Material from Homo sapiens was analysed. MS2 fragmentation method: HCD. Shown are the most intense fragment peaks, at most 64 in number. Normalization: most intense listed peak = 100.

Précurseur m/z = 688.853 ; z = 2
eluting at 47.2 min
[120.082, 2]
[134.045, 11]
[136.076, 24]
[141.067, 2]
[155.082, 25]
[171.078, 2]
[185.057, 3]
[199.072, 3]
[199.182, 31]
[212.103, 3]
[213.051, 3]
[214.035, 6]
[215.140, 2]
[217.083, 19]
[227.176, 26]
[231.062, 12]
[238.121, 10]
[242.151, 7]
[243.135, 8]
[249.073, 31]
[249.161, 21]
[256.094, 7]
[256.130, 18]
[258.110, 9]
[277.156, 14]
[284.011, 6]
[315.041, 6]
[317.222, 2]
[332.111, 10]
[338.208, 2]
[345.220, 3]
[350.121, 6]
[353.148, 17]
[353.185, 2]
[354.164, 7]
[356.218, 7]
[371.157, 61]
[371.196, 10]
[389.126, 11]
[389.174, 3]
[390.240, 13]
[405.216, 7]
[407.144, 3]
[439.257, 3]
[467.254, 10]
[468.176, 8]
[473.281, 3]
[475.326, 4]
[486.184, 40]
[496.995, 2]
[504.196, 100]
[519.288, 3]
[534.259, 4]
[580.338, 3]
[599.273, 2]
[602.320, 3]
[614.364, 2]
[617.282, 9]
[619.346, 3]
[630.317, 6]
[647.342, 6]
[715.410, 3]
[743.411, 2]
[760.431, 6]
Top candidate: LIYLQELPGTDD (secure, 99%)
Chemical formula: C62H97N13O22 | Monoisotopic mass: 1375.6871 Da | Bond coverage: 8 of 11 | Protein's organism: Homo sapiens | Observed mass: 1375.691 Da
Peak annotations:
134.045 y1
249.073 y2
350.121 y3
407.144 y4
504.196 y5
617.282 y6
227.176 b2
390.240 b3
760.431 b6
231.062 y2-18
332.111 y3-18
486.184 y5-18
599.273 y6-18
199.182 a2
155.082 int. PG
199.072 int. TD-18
215.140 int. EL-28
217.083 int. TD
238.121 int. PGT-18
242.151 int. LQ
243.135 int. EL
249.161 int. IY-28
256.130 int. PGT
258.110 int. QE
277.156 int. IY
353.185 int. LQE-18
371.157 int. PGTD
371.196 int. LQE
405.216 int. YLQ
534.259 int. YLQE
136.076 imm(Y)